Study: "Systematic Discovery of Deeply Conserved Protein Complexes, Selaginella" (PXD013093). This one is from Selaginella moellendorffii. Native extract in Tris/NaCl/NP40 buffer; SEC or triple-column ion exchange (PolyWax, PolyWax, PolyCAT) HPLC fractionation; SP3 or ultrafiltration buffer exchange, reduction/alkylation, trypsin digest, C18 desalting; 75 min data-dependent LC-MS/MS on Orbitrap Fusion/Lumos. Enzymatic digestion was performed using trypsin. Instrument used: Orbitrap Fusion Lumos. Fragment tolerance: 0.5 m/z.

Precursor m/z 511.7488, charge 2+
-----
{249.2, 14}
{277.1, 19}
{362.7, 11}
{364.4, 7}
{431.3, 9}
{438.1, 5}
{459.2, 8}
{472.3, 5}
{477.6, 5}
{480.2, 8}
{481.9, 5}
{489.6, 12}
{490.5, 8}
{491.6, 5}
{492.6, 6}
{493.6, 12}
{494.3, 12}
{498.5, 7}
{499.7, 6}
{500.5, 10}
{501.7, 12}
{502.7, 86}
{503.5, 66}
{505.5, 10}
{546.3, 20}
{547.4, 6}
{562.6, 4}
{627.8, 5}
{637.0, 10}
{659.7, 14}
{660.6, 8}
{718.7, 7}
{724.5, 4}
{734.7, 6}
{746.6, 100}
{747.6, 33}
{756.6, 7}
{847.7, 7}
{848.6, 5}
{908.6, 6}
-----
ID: FESIDQQR
Estimated probability: 0.99
PTMs: none | Formula: C43H67N13O16 | Mass error: +0.2 ppm | Matched intensity: 55% | Bond coverage: 4 of 7 | Measured neutral mass: 1021.483 Da | Residues the ladder does not order: F1-E2, Q6-R8
Labelled peaks:
* 249.2 = a2
* 277.1 = b2
* 364.4 = b3
* 431.3 = y3
* 459.2 = b4-H2O
* 502.7 = precursor-H2O^2+
* 546.3 = y4
* 547.4 = y4 iso1
* 659.7 = y5
* 660.6 = y5 iso1
* 746.6 = y6
* 747.6 = y6 iso1